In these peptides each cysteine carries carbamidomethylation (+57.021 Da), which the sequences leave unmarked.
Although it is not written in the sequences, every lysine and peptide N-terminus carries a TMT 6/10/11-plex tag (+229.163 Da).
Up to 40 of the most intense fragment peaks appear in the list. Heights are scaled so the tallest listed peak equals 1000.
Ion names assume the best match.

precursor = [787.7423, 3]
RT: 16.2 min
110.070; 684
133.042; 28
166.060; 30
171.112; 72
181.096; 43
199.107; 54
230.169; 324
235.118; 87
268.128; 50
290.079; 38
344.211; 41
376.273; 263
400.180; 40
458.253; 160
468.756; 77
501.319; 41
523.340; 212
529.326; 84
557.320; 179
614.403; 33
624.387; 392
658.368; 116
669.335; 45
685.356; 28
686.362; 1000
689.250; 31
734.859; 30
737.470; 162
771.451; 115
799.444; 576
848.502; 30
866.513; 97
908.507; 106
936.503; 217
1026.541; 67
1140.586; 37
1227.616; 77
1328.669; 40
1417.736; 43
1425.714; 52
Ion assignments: 376.273 y(1) | 523.340 y(2) | 624.387 y(3) | 737.470 y(4) | 866.513 y(5) | 1026.541 y(6) | 1140.586 y(7) | 1227.616 y(8) | 1328.669 y(9) | 1425.714 y(10) | 344.211 b(1) | 458.253 b(2) | 557.320 b(3) | 686.362 b(4) | 799.444 b(5) | 936.503 b(6) | 468.756 b(6)^2+ | 848.502 y(5)-H2O | 669.335 b(4)-NH3 | 529.326 a(3) | 658.368 a(4) | 771.451 a(5) | 908.507 a(6) | 171.112 internal-PT-CO | 181.096 internal-PT-H2O | 199.107 internal-PT | 235.118 internal-HP | 290.079 internal-CE | 400.180 internal-PTSN | 689.250 internal-PTSNCE | 110.070 imm(H) | 133.042 imm(C(cam)) | 230.169 intact tag
Suggested sequence: NNVEIHPTSNCEITFK (near certain)
Precursor error: -6.3 ppm
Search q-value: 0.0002
Neutral mass: 2360.205 Da
Stretches of unproven order: none

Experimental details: The digest was prepared with trypsin. Fragmentation was done with HCD.